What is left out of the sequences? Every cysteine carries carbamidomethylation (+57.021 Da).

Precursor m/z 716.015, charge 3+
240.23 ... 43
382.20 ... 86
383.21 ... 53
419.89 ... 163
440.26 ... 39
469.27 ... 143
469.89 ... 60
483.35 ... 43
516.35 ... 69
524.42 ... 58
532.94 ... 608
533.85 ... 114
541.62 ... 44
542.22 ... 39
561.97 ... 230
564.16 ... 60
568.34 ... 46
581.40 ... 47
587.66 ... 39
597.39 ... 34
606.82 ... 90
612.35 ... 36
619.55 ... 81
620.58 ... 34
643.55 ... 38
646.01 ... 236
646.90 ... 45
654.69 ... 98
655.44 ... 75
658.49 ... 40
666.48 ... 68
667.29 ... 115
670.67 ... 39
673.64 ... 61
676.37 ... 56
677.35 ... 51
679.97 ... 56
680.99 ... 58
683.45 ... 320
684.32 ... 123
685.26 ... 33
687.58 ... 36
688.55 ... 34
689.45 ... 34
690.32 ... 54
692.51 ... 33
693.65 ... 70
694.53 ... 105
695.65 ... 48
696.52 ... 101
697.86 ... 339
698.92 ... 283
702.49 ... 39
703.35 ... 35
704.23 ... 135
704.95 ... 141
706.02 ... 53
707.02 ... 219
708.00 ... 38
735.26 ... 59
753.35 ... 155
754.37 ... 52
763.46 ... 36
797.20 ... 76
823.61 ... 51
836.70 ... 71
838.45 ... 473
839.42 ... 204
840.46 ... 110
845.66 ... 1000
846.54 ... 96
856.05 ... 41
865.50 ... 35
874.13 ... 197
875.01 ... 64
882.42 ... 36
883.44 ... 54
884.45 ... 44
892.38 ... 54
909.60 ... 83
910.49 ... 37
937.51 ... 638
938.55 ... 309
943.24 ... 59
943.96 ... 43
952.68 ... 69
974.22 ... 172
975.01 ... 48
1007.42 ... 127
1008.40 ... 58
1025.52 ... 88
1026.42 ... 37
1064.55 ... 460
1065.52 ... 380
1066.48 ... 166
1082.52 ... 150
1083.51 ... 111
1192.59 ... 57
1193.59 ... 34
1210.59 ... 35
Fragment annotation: 382.20 -> b4-18; 419.89 -> y8^2+; 483.35 -> y5; 532.94 -> y10^2+; 612.35 -> y6; 646.01 -> b12-18^2+; 654.69 -> b12^2+; 694.53 -> b13-18^2+; 838.45 -> y8; 839.42 -> y8 isotope; 874.13 -> y16^2+; 883.44 -> b8; 937.51 -> b9-17; 974.22 -> y18^2+; 1064.55 -> y10; 1065.52 -> y10 isotope; 1082.52 -> b10; 1083.51 -> b10 isotope; 1192.59 -> y11; 1193.59 -> y11 isotope
Ranking:
* QAAEPKEEAQPEPEEAPAPK - high, 99%
Chemical formula: C92H144N24O35
Monoisotopic mass: 2145.0226 Da
Explained intensity: 37%
Bonds covered: 8 of 19
Protein match: Uncharacterized protein (CHLRE_02g081250v5, A0A2K3E0L8)
Residues: 365-384
Taxon: Chlamydomonas reinhardtii

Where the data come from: Species: Chlamydomonas reinhardtii. Recorded for this sample: run type: fraction series; material: whole cells; fraction: 50. Digestion protease: trypsin. MS2 fragmentation method: CID. Fragment tolerance: 0.5 m/z.